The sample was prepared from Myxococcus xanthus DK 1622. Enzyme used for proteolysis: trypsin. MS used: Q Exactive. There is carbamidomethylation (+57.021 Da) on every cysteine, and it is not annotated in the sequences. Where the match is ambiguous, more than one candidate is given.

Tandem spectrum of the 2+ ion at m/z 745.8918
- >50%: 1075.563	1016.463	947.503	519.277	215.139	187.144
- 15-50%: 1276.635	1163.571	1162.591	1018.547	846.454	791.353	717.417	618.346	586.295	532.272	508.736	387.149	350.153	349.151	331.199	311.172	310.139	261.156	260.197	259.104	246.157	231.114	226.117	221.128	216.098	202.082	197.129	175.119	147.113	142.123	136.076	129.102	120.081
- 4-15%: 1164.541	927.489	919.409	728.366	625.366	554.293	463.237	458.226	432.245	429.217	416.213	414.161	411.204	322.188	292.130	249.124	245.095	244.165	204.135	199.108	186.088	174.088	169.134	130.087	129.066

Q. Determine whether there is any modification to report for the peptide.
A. None.

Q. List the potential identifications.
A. LTNSGATEVVSGDLK
Confidence: 99%

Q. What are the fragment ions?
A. internal-GA (129.066), y1-H2O (129.102), y1-NH3 (130.087), y1 (147.113), internal-NS-CO (174.088), a2 (187.144), b2-H2O (197.129), internal-NS (202.082), b2 (215.139), internal-TN (216.098), internal-NSG (259.104), y2 (260.197), b3-H2O (311.172), b4 (416.213), y4 (432.245), y5 (519.277), y6 (618.346), y7 (717.417), y8 (846.454), y9 (947.503), y10 (1018.547), y11 (1075.563), y12 (1162.591), y13 (1276.635)

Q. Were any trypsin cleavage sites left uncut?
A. Missed cleavages: none.

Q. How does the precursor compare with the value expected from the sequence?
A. That is an error of +4.5 ppm, since the calculated m/z is 745.8885.

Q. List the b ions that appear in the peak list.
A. b2 and b4.